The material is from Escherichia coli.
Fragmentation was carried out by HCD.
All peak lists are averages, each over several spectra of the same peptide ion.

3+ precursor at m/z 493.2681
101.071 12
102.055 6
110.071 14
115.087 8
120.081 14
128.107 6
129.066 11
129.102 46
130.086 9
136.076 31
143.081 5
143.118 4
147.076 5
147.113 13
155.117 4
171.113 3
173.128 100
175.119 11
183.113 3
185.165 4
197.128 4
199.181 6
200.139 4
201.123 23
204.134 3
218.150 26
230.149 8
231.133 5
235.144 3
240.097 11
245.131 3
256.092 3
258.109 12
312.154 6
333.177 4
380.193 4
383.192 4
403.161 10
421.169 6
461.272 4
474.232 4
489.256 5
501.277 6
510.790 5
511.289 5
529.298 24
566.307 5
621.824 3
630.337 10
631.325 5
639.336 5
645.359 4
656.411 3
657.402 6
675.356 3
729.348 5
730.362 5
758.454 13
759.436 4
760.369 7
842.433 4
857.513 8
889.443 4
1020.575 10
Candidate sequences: {"TVEQYVTKPVDAK": 0.99}
Species: Escherichia coli | Stretches of unproven order: T1-V2, E3-Q4, V6-K8, P9-V10
Fragment ions: y1 147.113, y2 218.150, y3 333.177, y5 529.298, y8 857.513, y9 1020.575, y9(2+) 510.790, y11(2+) 639.336, b2 201.123, y1-H2O 129.102, y1-NH3 130.086, y2-H2O 200.139, y5-H2O 511.289, y10-NH3(2+) 566.307, y11-H2O(2+) 630.337, b2-H2O 183.113, b3-H2O 312.154, b11-H2O(2+) 621.824, a2 173.128, PV internal 197.128, TK internal 230.149, EQ-H2O internal 240.097, EQ internal 258.109, PVDA internal 383.192, EQY-H2O internal 403.161, EQY internal 421.169, imm. Q 101.071, imm. E 102.055, imm. Y 136.076